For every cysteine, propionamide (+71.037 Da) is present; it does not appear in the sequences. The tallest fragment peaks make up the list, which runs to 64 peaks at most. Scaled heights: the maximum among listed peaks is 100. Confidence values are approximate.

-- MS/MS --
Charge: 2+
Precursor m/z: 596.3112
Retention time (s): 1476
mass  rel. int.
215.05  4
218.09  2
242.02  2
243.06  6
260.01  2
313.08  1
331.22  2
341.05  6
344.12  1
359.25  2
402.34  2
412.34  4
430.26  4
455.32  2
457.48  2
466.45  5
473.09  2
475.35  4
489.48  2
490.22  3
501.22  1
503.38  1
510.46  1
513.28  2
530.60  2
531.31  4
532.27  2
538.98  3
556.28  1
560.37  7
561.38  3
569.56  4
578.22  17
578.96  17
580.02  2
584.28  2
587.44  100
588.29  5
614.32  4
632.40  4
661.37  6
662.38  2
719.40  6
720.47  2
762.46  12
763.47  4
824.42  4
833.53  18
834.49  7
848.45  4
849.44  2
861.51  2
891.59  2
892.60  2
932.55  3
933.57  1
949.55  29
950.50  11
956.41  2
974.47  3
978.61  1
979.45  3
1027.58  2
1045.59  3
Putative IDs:
1) N(deam)GSVATTGTALAK: high, 98%
Theoretical neutral mass: 1190.6143 Da; Precursor mass error: -5.4 ppm; Share of listed intensity explained: 53%; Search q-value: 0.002
Ions assigned: {"prec-H2O(2+)": 587.44, "y9": 833.53, "y8": 762.46, "y9 13C": 834.49, "y6": 560.37, "b3-NH3": 243.06, "b6": 531.31, "y8 13C": 763.47, "b7-H2O": 614.32, "b5": 430.26, "b5-H2O": 412.34, "b7": 632.40, "b12": 1045.59, "y10": 932.55, "b11": 974.47, "y6 13C": 561.38, "y12(2+)": 538.98, "b6-H2O": 513.28, "b4": 359.25, "b6 13C": 532.27, "y10 13C": 933.57}

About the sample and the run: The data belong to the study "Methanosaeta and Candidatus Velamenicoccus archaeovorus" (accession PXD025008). Sample conditions: run type: fraction series; organism: Methanosaeta and Candidatus Velamenicoccus archaeovorus (enrichment culture); material: cells; medium: methanogenic medium with limonene as carbon source; extract: 10 000 S pellet (10kS cells); fraction: gel slice 04. Digestion was done with trypsin. Instrument: LTQ Orbitrap Velos, CID. MS2 resolution: low (0.5 m/z tolerance).